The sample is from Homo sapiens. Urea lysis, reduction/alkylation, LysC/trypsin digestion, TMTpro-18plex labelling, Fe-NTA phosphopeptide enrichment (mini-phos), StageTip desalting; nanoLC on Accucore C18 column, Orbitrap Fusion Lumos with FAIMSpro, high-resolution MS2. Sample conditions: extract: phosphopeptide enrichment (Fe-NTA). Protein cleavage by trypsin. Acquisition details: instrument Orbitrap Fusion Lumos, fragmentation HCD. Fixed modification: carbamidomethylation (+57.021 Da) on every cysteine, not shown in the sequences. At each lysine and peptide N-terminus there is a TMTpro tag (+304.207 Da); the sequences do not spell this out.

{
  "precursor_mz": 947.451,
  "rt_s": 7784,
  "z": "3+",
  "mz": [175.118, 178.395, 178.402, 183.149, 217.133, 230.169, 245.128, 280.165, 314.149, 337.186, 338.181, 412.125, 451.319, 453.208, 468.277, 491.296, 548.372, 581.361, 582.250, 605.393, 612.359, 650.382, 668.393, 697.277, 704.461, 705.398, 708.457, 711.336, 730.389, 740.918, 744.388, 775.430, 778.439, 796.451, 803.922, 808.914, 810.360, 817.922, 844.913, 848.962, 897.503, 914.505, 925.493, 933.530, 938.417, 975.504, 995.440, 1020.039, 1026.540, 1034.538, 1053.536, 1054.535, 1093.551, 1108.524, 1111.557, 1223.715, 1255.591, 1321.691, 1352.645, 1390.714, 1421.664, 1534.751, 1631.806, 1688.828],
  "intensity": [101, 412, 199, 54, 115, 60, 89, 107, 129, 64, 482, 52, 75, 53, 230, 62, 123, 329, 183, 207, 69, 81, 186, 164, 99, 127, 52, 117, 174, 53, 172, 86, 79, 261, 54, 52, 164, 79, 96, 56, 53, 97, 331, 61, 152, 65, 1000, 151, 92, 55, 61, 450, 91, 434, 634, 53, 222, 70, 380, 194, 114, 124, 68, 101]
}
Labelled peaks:
175.118 y1
338.181 y2
453.208 y3
582.250 y4
697.277 y5
810.360 y6
938.417 y7
995.440 y8
1108.524 y9
1255.591 y10
1352.645 y11
468.277 b1
581.361 b2
668.393 b3
796.451 b4
925.493 b5
1054.535 b6
1111.557 b7
1321.691 b9
1421.664 y12-98
711.336 y12-98(2+)
1534.751 y13-98
1631.806 y14-98
1688.828 y15-98
844.913 y15-98(2+)
650.382 b3-18
778.439 b4-18
1093.551 b7-18
1390.714 b10-98
897.503 a5
1026.540 a6
217.133 internal PF-28
245.128 internal PF
412.125 internal S[Phospho]PF
Candidate: YISQEEGPLS[Phospho]PFLGQLDEDYR, 0.99
Bond coverage: 19 of 20 | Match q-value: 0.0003